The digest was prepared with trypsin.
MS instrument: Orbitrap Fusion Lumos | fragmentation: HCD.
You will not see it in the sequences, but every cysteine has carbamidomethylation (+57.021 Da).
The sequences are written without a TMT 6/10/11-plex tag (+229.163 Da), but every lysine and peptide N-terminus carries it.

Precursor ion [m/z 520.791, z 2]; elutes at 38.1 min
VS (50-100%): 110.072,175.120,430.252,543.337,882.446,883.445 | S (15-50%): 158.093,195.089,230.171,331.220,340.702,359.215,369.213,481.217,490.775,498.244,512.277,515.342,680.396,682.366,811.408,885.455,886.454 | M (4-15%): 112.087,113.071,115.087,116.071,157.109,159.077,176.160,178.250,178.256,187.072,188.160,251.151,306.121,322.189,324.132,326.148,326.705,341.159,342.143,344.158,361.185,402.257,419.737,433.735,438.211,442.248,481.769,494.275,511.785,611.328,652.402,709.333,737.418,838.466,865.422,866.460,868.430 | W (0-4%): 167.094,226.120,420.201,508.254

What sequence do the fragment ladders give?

Given a precursor m/z of 520.791 and a charge of 2+, the neutral mass equals 1039.567 Da.

y series (read from the C-terminus; start 19.018, water plus a proton):
y1 175.120: +156.102 = R
y ion 361.185: +186.065 = a gap that fits W, or A + D, or E + G (order open)
y ion 498.244: +137.059 = H
y ion 611.328: +113.084 = L/I
y ion 682.366: +71.038 = A
Whole peptide (MH+) minus the last y ion: 358.21 = E with the terminal +229.16

b ions: N-terminus first, starting mass one proton (1.007):
b1 359.215: +358.208 = E with the terminal +229.16
b2 430.252: +71.037 = A
b3 543.337: +113.085 = L/I
b4 680.396: +137.059 = H
b5 737.418: +57.022 = G
b6 866.460: +129.042 = E
Mass difference, last b ion to MH+ minus H2O: 156.10 = R

matched_peptide = EAIHGER; calculated_mass = 1039.561 Da. Note that the steps do not separate L from I.

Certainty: very strong, 99%
Interpreted peaks: {"immonium H": 110.072, "immonium R-NH3": 112.087, "y1-H2O": 157.109, "y1-NH3": 158.093, "GE-CO internal": 159.077, "HG-CO internal": 167.094, "y1": 175.120, "GE internal": 187.072, "HG internal": 195.089, "tag ion": 230.171, "IH internal": 251.151, "HGE-H2O internal": 306.121, "AIH internal": 322.189, "HGE internal": 324.132, "a1": 331.220, "b4^2": 340.702, "y3-NH3": 344.158, "b1": 359.215, "y3": 361.185, "b5^2": 369.213, "a2": 402.257, "b2": 430.252, "b6^2": 433.735, "y4-NH3": 481.217, "y4": 498.244, "precursor-H2O^2": 511.785, "precursor-NH3^2": 512.277, "a3": 515.342, "b3": 543.337, "y5": 611.328, "a4": 652.402, "b4": 680.396, "y6": 682.366, "b5": 737.418, "a6": 838.466, "b6": 866.460}